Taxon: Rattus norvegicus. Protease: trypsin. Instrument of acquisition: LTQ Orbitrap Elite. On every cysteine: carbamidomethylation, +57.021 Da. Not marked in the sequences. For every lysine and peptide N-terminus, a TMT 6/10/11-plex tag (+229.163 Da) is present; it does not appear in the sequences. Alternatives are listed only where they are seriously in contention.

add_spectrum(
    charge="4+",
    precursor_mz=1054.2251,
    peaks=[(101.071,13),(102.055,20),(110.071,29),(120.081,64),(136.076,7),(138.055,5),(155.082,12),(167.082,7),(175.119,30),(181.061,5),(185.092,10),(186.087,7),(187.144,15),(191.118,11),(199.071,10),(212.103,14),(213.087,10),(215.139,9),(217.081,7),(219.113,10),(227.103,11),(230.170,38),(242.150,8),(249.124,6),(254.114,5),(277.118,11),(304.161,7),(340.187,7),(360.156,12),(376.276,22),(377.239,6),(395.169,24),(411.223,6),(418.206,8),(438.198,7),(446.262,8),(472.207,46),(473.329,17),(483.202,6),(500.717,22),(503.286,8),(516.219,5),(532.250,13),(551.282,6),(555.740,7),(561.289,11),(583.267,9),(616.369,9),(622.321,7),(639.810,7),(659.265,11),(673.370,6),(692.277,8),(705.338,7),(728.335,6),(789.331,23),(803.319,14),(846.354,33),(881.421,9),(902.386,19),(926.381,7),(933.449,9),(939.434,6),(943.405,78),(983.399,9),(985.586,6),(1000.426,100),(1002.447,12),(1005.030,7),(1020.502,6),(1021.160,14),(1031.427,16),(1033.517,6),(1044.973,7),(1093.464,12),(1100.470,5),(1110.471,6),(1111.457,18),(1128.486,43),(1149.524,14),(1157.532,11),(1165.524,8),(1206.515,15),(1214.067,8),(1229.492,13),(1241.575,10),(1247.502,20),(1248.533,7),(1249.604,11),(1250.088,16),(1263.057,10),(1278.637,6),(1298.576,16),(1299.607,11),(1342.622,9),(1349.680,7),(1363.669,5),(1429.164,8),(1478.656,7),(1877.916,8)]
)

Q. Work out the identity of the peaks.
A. 1000.43 (y9+), 943.41 (y8+), 120.08 (Imm-F), 472.21 (y8++), 1128.49 (y10+), 230.17 (tag ion), 846.35 (y7+), 175.12 (y1+), 110.07 (Imm-H), 395.17 (y6++), 789.33 (y6+), 500.72 (y9++), 102.06 (Imm-E), 1247.50 (b9+), 902.39 (b6+), 1111.46 (y10-NH3+), 1298.58 (b22++), 1031.43 (b7+), 187.14 (TL-CO internal), 1206.52 (b20++), 803.32 (b5+), 212.10 (PN internal), 1149.52 (b9-H3PO4+), 1229.49 (b9-H2O+), 532.25 (y4+), 101.07 (Imm-Q), 155.08 (GP internal), 1093.46 (b18++), 277.12 (FE internal), 561.29 (b3-H3PO4+), 191.12 (FA-CO internal), 1157.53 (b20-H3PO4++), 659.27 (b3+), 227.10 (EP internal), 199.07 (ES-H2O internal), 219.11 (FA internal), 1263.06 (b21++), 1241.58 (y11+), 185.09 (PS internal), 215.14 (TL internal), 983.40 (y9-NH3+), 933.45 (b7-H3PO4+), 1342.62 (y12+), 242.15 (LQ internal), 1214.07 (b21-H3PO4++), 418.21 (y3+), 446.26 (b2-H3PO4+), 692.28 (y5+), 167.08 (PS-H2O internal), 217.08 (ES internal), 186.09 (QG internal), 705.34 (b5-H3PO4+), 555.74 (y10-H2O++), 304.16 (y2+), 340.19 (PEI internal), 622.32 (PNPEIA internal), 926.38 (y8-NH3+), 438.20 (PNPE internal), 411.22 (PEIA internal), 377.24 (b1+), 1110.47 (y10-H2O+), 551.28 (PNPEI internal), 249.12 (FE-CO internal)

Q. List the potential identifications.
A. {"FS(+79.97)DSGVESEPSSFATHPNPEIAFETLQGPGPCNNER": 0.95}

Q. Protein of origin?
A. Family with sequence similarity 135, member A (Fam135a, A0A8I5ZQV8), residues 793 to 828.